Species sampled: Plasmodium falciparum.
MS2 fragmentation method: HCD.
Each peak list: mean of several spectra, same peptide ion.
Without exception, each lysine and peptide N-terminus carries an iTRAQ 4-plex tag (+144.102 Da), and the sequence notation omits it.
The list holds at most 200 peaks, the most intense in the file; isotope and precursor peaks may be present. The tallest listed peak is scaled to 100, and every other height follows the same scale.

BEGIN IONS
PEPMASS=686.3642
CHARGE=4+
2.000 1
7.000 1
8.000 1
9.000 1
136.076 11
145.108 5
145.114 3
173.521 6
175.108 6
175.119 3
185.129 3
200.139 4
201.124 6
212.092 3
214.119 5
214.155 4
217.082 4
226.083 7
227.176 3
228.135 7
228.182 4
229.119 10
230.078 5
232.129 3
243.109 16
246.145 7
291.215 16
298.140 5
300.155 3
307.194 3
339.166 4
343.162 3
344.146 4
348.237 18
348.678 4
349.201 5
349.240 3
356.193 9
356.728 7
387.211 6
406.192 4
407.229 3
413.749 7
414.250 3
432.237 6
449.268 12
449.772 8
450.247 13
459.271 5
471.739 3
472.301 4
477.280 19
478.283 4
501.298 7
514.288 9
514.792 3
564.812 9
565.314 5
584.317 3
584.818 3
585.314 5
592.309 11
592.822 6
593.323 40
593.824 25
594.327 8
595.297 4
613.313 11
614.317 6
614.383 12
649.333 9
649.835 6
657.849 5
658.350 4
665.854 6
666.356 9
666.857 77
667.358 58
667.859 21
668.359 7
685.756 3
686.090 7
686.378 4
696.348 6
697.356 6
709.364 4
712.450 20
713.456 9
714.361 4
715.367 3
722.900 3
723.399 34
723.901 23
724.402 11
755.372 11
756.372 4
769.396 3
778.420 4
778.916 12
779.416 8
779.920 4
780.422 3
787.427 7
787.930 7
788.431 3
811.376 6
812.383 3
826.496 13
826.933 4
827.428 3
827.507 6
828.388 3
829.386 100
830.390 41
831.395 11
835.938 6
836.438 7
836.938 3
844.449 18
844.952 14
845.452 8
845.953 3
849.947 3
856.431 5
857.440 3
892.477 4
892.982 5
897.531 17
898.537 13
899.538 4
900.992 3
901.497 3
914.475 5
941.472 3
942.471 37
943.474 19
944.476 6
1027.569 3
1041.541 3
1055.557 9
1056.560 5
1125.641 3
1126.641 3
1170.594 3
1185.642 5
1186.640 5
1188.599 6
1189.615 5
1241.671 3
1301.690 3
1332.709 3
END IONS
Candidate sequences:
* GFTYTDILNQLFGTKYDEGK	0.99
Theoretical neutral mass: 2741.4278 Da
Matched intensity: 73%
Order not shown by the fragments: G1-F2
Assigned peaks: b6 at 829.386, y9++ at 666.857, y9++ iso1 at 667.358, b6 iso1 at 830.390, y8++ at 593.323, b7 at 942.471, y10++ at 723.399, y8++ iso1 at 593.824, y10++ iso1 at 723.901, y9++ iso2 at 667.859, b7 iso1 at 943.474, y3 at 477.280, y2 at 348.237, y12++ at 844.449, NQ internal at 243.109, y1 at 291.215, y12++ iso1 at 844.952, b3 at 450.247, y11-NH3++ at 778.916, b6 iso2 at 831.395, y10++ iso2 at 724.402, b4 at 613.313, y4 at 592.309, y5 at 755.372, imm. Y at 136.076, DI internal at 229.119, b8 at 1055.557, y7++ at 564.812, LNQ internal at 356.193, y6++ at 514.288, y8++ iso2 at 594.327, y12++ iso2 at 845.452, y11-NH3++ iso1 at 779.416, y9++ iso3 at 668.359, LN internal at 228.135, y11++ iso1 at 787.930, y11++ at 787.427, y12-NH3++ iso1 at 836.438, b5-H2O at 696.348, b3-H2O at 432.237, b7 iso2 at 944.476, DI-CO internal at 201.124, b5-H2O iso1 at 697.356, y12-NH3++ at 835.938, b4 iso1 at 614.317, b6-H2O at 811.376, y7++ iso1 at 565.314, b8 iso1 at 1056.560, y8 at 1185.642, tag ion at 145.108, y3-H2O at 459.271, y9-H2O++ at 657.849, a4 at 585.314, a7 at 914.475, b2 at 349.201, y8 iso1 at 1186.640, y13-NH3++ iso1 at 892.982, b4-H2O at 595.297, y9-H2O++ iso1 at 658.350, y11-H2O++ at 778.420, y3 iso1 at 478.283, y5 iso1 at 756.372, y13-NH3++ at 892.477, TD internal at 217.082, LN-CO internal at 200.139, y11-NH3++ iso2 at 779.920, b5 at 714.361, y13++ at 900.992, y9 at 1332.709, y13++ iso1 at 901.497, y12++ iso3 at 845.953, b5 iso1 at 715.367, y12-NH3++ iso2 at 836.938, y11++ iso2 at 788.431, y2 iso1 at 349.240, y8-H2O++ at 584.317, y6 at 1027.569, y6++ iso1 at 514.792, y11-NH3++ iso3 at 780.422, y8-H2O++ iso1 at 584.818, IL internal at 227.176, b6-H2O iso1 at 812.383